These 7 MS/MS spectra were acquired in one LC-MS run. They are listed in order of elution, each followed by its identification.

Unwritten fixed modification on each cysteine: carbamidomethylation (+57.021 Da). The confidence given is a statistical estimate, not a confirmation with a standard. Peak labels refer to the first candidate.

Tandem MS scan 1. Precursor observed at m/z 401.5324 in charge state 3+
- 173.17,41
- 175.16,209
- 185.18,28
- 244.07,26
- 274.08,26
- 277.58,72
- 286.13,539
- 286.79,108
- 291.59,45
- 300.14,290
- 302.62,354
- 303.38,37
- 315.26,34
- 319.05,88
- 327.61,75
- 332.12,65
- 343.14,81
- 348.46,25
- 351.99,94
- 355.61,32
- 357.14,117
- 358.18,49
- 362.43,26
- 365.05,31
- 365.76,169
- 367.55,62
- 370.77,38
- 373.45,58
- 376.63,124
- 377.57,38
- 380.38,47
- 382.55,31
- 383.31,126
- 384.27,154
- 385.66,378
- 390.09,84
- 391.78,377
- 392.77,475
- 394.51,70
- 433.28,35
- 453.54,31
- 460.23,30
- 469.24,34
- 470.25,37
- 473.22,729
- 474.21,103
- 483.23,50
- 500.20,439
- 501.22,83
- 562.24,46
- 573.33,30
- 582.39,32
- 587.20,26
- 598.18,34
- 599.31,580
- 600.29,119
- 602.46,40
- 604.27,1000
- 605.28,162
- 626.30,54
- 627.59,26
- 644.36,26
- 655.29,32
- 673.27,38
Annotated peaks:
244.07: y_2
473.22: y_4
604.27: y_5
302.62: y_5^2+
351.99: y_6^2+
500.20: b_4
599.31: b_5
300.14: b_5^2+
365.76: b_6^2+
343.14: y_6-H2O^2+
474.21: y_4 isotope
501.22: b_4 isotope
600.29: b_5 isotope
605.28: y_5 isotope
Ranked matches:
  KQENVMDNPK (confidence 0.98)
Mass error: -0.6 ppm

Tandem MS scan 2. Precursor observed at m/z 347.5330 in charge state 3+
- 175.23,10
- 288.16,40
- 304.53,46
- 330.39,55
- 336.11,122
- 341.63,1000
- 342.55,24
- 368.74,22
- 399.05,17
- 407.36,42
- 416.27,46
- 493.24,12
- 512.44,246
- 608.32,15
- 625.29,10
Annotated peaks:
288.16: y_2
416.27: y_3
407.36: y_7^2+
625.29: b_6
341.63: precursor-H2O^3+
Ranked matches:
  QVKPGDQLR (confidence 0.99)
Mass error: -0.3 ppm

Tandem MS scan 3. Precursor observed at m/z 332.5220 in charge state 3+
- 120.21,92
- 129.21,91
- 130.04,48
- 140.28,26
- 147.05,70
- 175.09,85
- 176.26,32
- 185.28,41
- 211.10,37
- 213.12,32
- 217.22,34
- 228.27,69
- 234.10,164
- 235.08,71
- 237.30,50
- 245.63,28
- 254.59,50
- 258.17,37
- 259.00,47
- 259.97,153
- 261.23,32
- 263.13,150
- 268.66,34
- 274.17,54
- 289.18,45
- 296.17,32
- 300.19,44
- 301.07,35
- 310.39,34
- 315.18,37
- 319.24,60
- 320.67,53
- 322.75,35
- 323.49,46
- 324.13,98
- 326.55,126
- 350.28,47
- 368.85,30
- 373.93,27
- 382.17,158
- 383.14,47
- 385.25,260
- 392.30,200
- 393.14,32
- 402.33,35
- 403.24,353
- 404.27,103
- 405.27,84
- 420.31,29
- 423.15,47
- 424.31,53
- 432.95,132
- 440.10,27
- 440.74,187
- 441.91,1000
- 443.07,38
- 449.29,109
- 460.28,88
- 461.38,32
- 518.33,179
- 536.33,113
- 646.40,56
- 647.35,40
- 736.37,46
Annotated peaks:
147.05: y_1
460.28: y_4
646.40: y_6
392.30: y_7^2+
441.91: y_8^2+
213.12: b_2
350.28: b_3
536.33: b_5
736.37: b_7
129.21: y_1-H2O
432.95: y_8-H2O^2+
518.33: b_5-H2O
259.97: y_2 or b_5-H2O^2+
324.13: y_6^2+ or b_6-H2O^2+
326.55: precursor-H2O^3+
461.38: y_4 isotope
Ranked matches:
  LVHGEEALK (confidence 0.98)
Mass error: -0.6 ppm

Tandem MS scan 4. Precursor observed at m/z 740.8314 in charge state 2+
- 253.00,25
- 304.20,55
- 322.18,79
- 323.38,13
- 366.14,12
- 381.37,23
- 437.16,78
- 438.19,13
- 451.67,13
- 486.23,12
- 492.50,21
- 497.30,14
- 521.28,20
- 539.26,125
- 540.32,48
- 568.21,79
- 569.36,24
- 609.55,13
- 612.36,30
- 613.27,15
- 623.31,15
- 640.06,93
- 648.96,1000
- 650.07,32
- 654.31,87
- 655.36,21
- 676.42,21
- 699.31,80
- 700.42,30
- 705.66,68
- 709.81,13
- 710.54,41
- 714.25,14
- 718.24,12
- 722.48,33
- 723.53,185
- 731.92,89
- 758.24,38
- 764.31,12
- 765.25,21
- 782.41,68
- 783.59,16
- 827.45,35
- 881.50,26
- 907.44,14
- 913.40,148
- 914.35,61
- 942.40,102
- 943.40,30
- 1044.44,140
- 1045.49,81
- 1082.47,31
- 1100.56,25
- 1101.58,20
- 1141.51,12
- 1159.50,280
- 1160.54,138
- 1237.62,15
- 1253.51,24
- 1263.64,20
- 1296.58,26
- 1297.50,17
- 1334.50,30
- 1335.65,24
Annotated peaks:
381.37: y_3
539.26: y_5
654.31: y_6
782.41: y_7
913.40: y_8
1044.44: y_9
1159.50: y_10
1296.58: y_11
648.96: y_11^2+
322.18: b_3
437.16: b_4
568.21: b_5
699.31: b_6
827.45: b_7
942.40: b_8
1100.56: b_10
1263.64: b_11
1334.50: b_12
764.31: y_7-H2O
765.25: y_7-NH3
1141.51: y_10-H2O
304.20: b_3-H2O
1082.47: b_10-H2O
731.92: precursor-H2O^2+
438.19: b_4 isotope
569.36: b_5 isotope
655.36: y_6 isotope
700.42: b_6 isotope
783.59: y_7 isotope
943.40: b_8 isotope
1045.49: y_9 isotope
1101.58: b_10 isotope
1160.54: y_10 isotope
1297.50: y_11 isotope
1335.65: b_12 isotope
Ranked matches:
  ALHDMMQDGTYAK (confidence 0.99)
Mass error: -0.3 ppm

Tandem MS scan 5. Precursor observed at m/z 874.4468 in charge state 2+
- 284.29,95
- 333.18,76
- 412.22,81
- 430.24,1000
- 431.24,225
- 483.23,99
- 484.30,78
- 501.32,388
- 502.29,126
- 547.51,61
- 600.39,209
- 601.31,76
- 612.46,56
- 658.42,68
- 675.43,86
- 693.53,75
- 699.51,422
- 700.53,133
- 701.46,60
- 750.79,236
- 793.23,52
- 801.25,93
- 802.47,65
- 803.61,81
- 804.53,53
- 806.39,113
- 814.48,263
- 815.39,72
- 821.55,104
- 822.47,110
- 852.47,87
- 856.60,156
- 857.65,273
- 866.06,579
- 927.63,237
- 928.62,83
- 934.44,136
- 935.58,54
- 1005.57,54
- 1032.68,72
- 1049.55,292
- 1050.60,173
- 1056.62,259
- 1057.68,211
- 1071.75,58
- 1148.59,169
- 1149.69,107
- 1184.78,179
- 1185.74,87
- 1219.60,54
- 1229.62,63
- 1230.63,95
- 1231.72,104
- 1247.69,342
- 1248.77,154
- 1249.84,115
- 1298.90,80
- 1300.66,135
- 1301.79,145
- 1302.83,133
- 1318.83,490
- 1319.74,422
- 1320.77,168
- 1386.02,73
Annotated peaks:
333.18: y_3
430.24: y_4
501.32: y_5
600.39: y_6
699.51: y_7
814.48: y_8
927.63: y_9
1056.62: y_10
1184.78: y_11
1298.90: y_12
693.53: y_13^2+
821.55: b_7
934.44: b_8
1049.55: b_9
1148.59: b_10
1247.69: b_11
1318.83: b_12
412.22: y_4-H2O
483.23: y_5-H2O
675.43: b_6-NH3
1229.62: b_11-H2O
1230.63: b_11-NH3
1300.66: b_12-H2O
1301.79: b_12-NH3
1219.60: a_11
431.24: y_4 isotope
502.29: y_5 isotope
601.31: y_6 isotope
700.53: y_7 isotope
815.39: y_8 isotope
928.62: y_9 isotope
935.58: b_8 isotope
1050.60: b_9 isotope
1057.68: y_10 isotope
1149.69: b_10 isotope
1185.74: y_11 isotope
1248.77: b_11 isotope
1302.83: b_12-NH3 isotope
1319.74: b_12 isotope
Ranked matches:
  FTNSNKEIDVVAPGEK (confidence 0.99)
Mass error: +0.1 ppm

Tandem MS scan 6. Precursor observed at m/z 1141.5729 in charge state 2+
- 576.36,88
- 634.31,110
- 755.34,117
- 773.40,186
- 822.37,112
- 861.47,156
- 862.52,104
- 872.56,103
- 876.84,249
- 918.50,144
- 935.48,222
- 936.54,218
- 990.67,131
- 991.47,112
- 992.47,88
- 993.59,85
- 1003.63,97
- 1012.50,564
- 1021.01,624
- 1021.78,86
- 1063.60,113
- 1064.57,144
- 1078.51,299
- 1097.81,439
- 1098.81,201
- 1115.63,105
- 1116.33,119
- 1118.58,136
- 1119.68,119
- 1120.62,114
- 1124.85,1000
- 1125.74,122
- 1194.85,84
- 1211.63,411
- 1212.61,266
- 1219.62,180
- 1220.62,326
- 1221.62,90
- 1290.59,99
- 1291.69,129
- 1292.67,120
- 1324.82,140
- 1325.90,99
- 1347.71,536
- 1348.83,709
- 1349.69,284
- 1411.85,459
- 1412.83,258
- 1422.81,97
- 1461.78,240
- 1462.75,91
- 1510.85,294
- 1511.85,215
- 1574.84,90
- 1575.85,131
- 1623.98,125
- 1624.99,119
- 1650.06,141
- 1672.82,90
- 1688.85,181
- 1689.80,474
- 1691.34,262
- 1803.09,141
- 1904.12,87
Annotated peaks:
634.31: y_6
861.47: y_8
990.67: y_9
1118.58: y_10
1219.62: y_11
1290.59: y_12
1347.71: y_13
1574.84: y_15
1688.85: y_16
822.37: b_7
935.48: b_8
1063.60: b_10
576.36: b_5-H2O
918.50: b_8-NH3
862.52: y_8 isotope
1119.68: y_10 isotope
Ranked matches:
  LEHTINNLGATQENLTAAESR (confidence 0.90)
Mass error: +0.6 ppm

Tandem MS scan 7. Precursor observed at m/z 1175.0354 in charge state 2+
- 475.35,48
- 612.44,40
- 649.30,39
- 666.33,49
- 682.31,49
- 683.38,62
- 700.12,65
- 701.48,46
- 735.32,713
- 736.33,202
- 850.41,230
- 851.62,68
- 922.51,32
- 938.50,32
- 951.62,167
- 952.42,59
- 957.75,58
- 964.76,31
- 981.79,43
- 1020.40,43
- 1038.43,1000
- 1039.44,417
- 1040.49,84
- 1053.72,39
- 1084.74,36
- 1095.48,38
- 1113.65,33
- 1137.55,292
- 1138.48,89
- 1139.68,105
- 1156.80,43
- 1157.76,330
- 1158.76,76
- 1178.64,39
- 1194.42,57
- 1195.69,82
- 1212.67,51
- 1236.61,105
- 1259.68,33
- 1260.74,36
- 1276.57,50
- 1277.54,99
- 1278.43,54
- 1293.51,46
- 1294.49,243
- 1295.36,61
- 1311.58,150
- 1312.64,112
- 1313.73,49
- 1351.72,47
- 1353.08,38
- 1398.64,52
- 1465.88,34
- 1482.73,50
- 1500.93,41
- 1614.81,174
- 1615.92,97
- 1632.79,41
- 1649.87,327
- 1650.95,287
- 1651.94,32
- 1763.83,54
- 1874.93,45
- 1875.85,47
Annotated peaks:
475.35: y_4
735.32: y_6
850.41: y_7
951.62: y_8
1038.43: y_9
1137.55: y_10
1236.61: y_11
1351.72: y_12
1465.88: y_13
1649.87: y_15
1763.83: y_16
1053.72: y_19^2+
700.12: b_6
1212.67: b_11
1311.58: b_12
1398.64: b_13
1614.81: b_15
1874.93: b_17
1020.40: y_9-H2O
1632.79: y_15-NH3
682.31: b_6-H2O
683.38: b_6-NH3
1095.48: b_10-H2O
1194.42: b_11-H2O
1293.51: b_12-H2O
1294.49: b_12-NH3
1482.73: b_14-NH3
736.33: y_6 isotope
952.42: y_8 isotope
1039.44: y_9 isotope
1138.48: y_10 isotope
1295.36: b_12-NH3 isotope
1312.64: b_12 isotope
1615.92: b_15 isotope
1650.95: y_15 isotope
1875.85: b_17 isotope
Ranked matches:
  ENLDNNPSNDVVSTDPYSVNR (confidence 0.99)
Mass error: +2.0 ppm

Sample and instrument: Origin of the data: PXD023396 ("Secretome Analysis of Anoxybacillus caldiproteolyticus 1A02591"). The biological material was derived from Thermaerobacillus caldiproteolyticus. Culture supernatant after 12 h at 55°C in casein medium; proteins precipitated with TCA/acetone, denatured in guanidine-HCl, reduced, alkylated, trypsin digested, ZipTip C18 desalted; LC-MS/MS on LTQ Orbitrap Elite. Recorded for this sample: strain: 1A02591; material: culture supernatant (secretome); medium: casein medium (0.3% casein, 0.2% yeast extract, artificial seawater, pH 7.5); time: 12 h growth at 55°C; extract: TCA/acetone precipitated proteins, trypsin digest; genome: JAEILW000000000. The protease here was trypsin. Fragmentation by CID; spectra measured on LTQ Orbitrap Elite. Low-resolution MS/MS; allow 0.5 m/z on fragment masses.